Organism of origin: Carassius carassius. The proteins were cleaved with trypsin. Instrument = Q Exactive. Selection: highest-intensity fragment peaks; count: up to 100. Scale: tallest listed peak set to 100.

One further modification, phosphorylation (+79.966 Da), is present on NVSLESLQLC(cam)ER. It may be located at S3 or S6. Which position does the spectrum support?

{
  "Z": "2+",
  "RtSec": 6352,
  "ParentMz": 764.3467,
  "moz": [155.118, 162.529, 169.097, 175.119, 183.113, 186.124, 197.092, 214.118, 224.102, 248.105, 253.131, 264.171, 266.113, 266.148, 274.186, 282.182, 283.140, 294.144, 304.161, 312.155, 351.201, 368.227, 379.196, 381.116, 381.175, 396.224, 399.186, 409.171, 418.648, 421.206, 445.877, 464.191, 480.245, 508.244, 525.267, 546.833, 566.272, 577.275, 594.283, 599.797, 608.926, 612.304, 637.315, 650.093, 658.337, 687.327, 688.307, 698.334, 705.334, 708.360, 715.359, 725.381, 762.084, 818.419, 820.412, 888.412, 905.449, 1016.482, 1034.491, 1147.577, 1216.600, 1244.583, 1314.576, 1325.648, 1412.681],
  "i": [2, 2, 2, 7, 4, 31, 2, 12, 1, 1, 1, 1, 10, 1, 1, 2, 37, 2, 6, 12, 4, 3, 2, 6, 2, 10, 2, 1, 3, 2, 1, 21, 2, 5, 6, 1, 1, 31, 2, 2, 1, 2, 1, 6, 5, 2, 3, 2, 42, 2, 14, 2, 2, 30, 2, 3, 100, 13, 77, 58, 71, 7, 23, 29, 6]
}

The modification is on S3: NVS(ph)LESLQLC(cam)ER. Ion(s) y7 at 905.449, y8 at 1034.491 and y9 at 1147.577: match for S3, no match for S6.

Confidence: 99%
Matched peaks: 905.449 y7; 1034.491 y8; 1216.600 y10-H3PO4; 1147.577 y9; 705.334 y5; 283.140 b3-H3PO4; 577.275 y4; 186.124 a2; 818.419 y6; 1314.576 y10; 464.191 y3; 715.359 prec-H3PO4(2+); 1016.482 y8-H2O; 214.118 b2; 396.224 b4-H3PO4; 175.119 y1; 525.267 b5-H3PO4; 304.161 y2; 381.116 b3; 658.337 y11-H3PO4(2+); 688.307 y5-NH3; 197.092 b2-NH3; 687.327 y5-H2O; 612.304 b6-H3PO4; 725.381 b7-H3PO4